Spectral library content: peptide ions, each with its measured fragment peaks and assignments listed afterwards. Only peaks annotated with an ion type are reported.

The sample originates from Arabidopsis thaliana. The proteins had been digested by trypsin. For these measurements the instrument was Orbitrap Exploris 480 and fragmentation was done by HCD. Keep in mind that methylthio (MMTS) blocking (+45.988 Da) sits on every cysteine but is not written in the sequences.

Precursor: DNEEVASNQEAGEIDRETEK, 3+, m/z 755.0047
129.103 6 y1-H2O
130.087 5 y1-NH3
147.113 8 y1
202.083 10 a2
212.067 8 b2-H2O
213.051 14 b2-NH3
230.078 39 b2
259.093 10 EE internal
342.094 18 b3-NH3
359.121 22 b3
471.136 15 b4-NH3
488.163 18 b4
574.284 5 y10++
662.348 11 y5
694.325 5 y12-NH3++
702.836 7 y12++
759.858 18 y13++
777.377 8 y6
794.862 6 y14-NH3++
803.374 45 y14++
829.885 9 y15-H2O++
830.382 11 y15-NH3++
838.892 100 y15++
879.918 9 y16-NH3++
888.427 52 y16++
890.463 7 y7
943.944 10 y17-H2O++
952.949 27 y17++
1017.470 14 y18++
1076.526 22 y9
1147.565 24 y10
1276.607 16 y11
Estimated confidence: 0.99